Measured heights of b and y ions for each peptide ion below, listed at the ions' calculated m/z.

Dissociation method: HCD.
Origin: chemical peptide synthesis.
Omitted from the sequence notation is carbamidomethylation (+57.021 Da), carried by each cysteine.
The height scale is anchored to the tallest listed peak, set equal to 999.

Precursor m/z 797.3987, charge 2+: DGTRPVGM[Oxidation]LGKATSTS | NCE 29
[207.098,250] <y2>,
[294.130,125] <y3>,
[430.204,500] <b4>,
[500.748,125] <b10++>,
[600.314,874] <b12++>,
[626.326,500] <b6>,
[650.838,749] <b13++>,
[651.331,749] <y7>,
[683.347,250] <b7>,
[694.354,375] <b14++>,
[739.885,999] <y15++>,
[744.877,624] <b15++>,
[830.383,375] <b8>,
[943.467,375] <b9>,
[1000.488,500] <b10>

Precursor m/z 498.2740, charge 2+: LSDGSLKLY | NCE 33
[182.081,659] <y1>,
[201.123,849] <b2>,
[295.165,240] <y2>,
[316.150,70] <b3>,
[373.172,300] <b4>,
[423.260,789] <y3>,
[460.204,390] <b5>,
[536.344,230] <y4>,
[573.288,90] <b6>,
[623.376,90] <y5>,
[680.398,420] <y6>,
[701.383,809] <b7>,
[795.425,659] <y7>,
[814.467,190] <b8>,
[882.457,999] <y8>

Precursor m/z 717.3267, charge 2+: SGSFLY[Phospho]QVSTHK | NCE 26
[145.061,40] <b2>,
[147.113,130] <y1>,
[232.093,150] <b3>,
[284.172,120] <y2>,
[379.161,180] <b4>,
[385.219,170] <y3>,
[471.708,10] <y7++>,
[472.251,450] <y4>,
[492.245,190] <b5>,
[528.250,260] <y8++>,
[571.320,180] <y5>,
[601.784,709] <y9++>,
[644.274,40] <b11++>,
[645.300,529] <y10++>,
[673.811,190] <y11++>,
[699.378,220] <y6>,
[735.275,110] <b6>,
[863.333,80] <b7>,
[942.408,999] <y7>,
[962.402,460] <b8>,
[1049.434,50] <b9>,
[1055.492,579] <y8>,
[1202.561,80] <y9>,
[1287.541,40] <b11>,
[1289.593,30] <y10>

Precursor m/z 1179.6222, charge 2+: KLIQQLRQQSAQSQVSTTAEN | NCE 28
[262.103,105] <y2>,
[333.140,53] <y3>,
[355.270,53] <b3>,
[434.188,105] <y4>,
[535.236,105] <y5>,
[611.388,53] <b5>,
[622.268,210] <y6>,
[711.912,105] <b12++>,
[721.336,158] <y7>,
[724.472,105] <b6>,
[755.428,105] <b13++>,
[819.458,421] <b14++>,
[849.395,53] <y8>,
[868.992,894] <b15++>,
[880.573,158] <b7>,
[912.508,421] <b16++>,
[936.427,105] <y9>,
[963.032,315] <b17++>,
[1008.631,105] <b8>,
[1013.556,526] <b18++>,
[1049.074,473] <b19++>,
[1113.595,999] <b20++>,
[1136.690,210] <b9>,
[1223.722,53] <b10>,
[1294.759,158] <b11>,
[1422.818,158] <b12>

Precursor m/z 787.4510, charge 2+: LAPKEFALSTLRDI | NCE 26
[185.128,20] <b2>,
[403.230,10] <y3>,
[539.319,30] <b5>,
[617.362,20] <y5>,
[646.864,20] <y11++>,
[664.390,30] <b12++>,
[686.387,60] <b6>,
[695.390,999] <y12++>,
[704.394,60] <y6>,
[721.904,40] <b13++>,
[730.909,110] <y13++>,
[757.424,20] <b7>,
[817.478,50] <y7>,
[870.508,20] <b8>,
[888.515,40] <y8>,
[1035.583,70] <y9>,
[1164.626,70] <y10>,
[1292.721,10] <y11>,
[1389.774,30] <y12>

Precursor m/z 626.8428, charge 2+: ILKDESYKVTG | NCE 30
[177.087,440] <y2>,
[227.175,280] <b2>,
[276.155,130] <y3>,
[355.270,40] <b3>,
[404.250,110] <y4>,
[470.297,110] <b4>,
[489.269,120] <b8++>,
[513.759,999] <y9++>,
[538.803,400] <b9++>,
[567.314,80] <y5>,
[570.301,380] <y10++>,
[589.327,190] <b10++>,
[599.340,70] <b5>,
[654.346,90] <y6>,
[686.372,50] <b6>,
[783.388,90] <y7>,
[849.435,200] <b7>,
[898.415,360] <y8>,
[977.530,180] <b8>,
[1026.510,380] <y9>,
[1076.599,130] <b9>,
[1139.594,60] <y10>